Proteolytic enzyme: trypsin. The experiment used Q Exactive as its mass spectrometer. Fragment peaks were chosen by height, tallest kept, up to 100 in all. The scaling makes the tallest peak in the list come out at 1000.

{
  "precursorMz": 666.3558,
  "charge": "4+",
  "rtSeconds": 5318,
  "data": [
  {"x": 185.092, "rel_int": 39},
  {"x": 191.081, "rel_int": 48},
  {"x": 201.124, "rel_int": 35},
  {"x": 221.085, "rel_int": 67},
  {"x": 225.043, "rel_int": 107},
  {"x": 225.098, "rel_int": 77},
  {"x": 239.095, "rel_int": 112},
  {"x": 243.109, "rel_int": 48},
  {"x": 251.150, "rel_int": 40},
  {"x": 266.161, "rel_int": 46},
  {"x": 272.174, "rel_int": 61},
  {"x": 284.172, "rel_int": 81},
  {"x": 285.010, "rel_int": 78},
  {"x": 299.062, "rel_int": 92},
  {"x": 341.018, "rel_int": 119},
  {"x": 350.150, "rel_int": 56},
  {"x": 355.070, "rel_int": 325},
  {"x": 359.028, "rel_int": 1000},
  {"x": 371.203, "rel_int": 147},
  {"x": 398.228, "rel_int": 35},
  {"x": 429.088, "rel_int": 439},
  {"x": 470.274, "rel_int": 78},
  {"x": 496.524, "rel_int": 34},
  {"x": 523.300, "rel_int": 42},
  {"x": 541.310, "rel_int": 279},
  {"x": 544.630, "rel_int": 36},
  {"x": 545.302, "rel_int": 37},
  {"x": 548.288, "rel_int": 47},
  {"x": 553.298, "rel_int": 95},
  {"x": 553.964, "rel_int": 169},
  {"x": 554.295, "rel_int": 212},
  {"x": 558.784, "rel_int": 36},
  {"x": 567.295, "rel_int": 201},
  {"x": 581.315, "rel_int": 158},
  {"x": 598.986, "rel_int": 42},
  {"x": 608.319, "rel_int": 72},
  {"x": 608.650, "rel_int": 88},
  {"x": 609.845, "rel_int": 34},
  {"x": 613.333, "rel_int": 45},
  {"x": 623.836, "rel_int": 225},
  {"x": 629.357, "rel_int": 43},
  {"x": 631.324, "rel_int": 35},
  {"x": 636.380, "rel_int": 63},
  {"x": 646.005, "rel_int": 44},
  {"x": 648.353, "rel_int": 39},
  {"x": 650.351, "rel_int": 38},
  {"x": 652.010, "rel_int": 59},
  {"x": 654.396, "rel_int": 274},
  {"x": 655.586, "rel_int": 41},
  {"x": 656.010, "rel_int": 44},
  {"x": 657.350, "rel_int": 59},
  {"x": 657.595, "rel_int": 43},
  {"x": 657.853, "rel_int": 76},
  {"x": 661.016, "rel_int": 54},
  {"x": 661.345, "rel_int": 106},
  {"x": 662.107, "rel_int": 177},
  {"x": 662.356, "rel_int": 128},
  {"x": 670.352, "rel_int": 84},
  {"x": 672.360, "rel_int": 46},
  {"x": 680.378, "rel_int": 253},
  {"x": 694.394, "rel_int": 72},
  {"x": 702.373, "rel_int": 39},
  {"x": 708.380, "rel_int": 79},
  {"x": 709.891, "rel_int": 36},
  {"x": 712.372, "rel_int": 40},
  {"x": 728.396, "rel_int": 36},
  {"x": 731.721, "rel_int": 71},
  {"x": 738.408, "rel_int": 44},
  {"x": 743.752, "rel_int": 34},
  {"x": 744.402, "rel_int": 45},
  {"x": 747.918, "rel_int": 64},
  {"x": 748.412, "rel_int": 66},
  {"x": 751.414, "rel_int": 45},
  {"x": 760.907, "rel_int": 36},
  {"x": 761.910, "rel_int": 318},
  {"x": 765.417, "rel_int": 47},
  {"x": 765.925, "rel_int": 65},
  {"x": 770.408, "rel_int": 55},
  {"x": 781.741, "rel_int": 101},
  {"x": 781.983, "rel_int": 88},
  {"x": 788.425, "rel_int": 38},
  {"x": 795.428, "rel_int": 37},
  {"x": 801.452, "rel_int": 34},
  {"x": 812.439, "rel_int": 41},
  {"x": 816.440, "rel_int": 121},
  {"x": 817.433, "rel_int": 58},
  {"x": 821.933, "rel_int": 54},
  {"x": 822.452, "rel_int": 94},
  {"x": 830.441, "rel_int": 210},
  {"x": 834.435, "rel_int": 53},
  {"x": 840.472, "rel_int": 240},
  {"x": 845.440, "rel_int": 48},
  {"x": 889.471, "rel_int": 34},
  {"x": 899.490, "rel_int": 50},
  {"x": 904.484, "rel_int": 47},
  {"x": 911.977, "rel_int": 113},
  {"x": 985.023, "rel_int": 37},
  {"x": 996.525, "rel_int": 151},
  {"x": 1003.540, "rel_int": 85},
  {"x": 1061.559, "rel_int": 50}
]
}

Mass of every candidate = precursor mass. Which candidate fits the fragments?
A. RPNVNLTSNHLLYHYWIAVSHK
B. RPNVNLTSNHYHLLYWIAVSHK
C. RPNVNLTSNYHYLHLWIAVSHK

Candidate A: RPNVNLTSNHLLYHYWIAVSHK. Matched b and y ions stand at 23 for A, 21 for B and 16 for C.

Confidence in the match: 0.99
Peak annotations: {"284.172": "y_2", "371.203": "y_3", "470.274": "y_4", "541.310": "y_5", "654.396": "y_6", "840.472": "y_7", "1003.540": "y_8", "765.417": "y_12 2+", "581.315": "b_5", "694.394": "b_6", "398.228": "b_7 2+", "996.525": "b_9", "567.295": "b_10 2+", "623.836": "b_11 2+", "680.378": "b_12 2+", "761.910": "b_13 2+", "830.441": "b_14 2+", "553.964": "b_14 3+", "911.977": "b_15 2+", "608.319": "b_15 3+", "670.352": "b_16 3+", "1061.559": "b_17 2+", "731.721": "b_18 3+", "266.161": "y_2-H2O", "523.300": "y_5-H2O", "636.380": "y_6-H2O", "558.784": "b_10-NH3 2+", "821.933": "b_14-NH3 2+", "662.107": "parent-NH3 4+", "225.098": "internal-SH", "251.150": "internal-HL", "350.150": "internal-YW", "554.295": "b_14 3+ M+1", "608.650": "b_15 3+ M+1", "662.356": "parent-NH3 4+ M+1", "765.925": "y_12 2+ M+1"}